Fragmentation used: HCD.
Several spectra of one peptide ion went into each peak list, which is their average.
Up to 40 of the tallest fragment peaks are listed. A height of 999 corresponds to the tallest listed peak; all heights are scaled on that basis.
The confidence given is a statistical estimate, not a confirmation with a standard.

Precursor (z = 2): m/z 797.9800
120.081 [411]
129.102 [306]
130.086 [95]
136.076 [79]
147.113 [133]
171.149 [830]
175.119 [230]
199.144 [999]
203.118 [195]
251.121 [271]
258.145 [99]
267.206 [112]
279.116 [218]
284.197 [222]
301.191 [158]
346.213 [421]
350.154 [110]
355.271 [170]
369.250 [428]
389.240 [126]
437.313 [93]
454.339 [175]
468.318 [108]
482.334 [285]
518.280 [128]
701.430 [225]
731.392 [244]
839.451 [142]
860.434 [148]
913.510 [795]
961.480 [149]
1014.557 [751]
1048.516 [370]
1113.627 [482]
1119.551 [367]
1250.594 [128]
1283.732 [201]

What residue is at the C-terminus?
Arginine (R).

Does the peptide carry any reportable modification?
No modifications to list.

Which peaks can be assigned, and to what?
b2 = 199.144, a2 = 171.149, y8 = 913.510, y9 = 1014.557, y10 = 1113.627, b4 = 369.250, b5 = 482.334, y1 = 175.119, y6 = 701.430, internal-LGL = 284.197, y12 = 1283.732, a5 = 454.339

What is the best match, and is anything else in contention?
VVLGLVTPDEGVIKR
Reliability: very strong

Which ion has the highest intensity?
Ion b2 is the peak at m/z 199.144: the first 2 residues (VV), charge 1+.

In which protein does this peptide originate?
Zinc import ATP-binding protein ZnuC (znuC, P0A9X1), residues 49 to 63.

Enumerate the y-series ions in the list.
y1, y6, y8, y9, y10 and y12.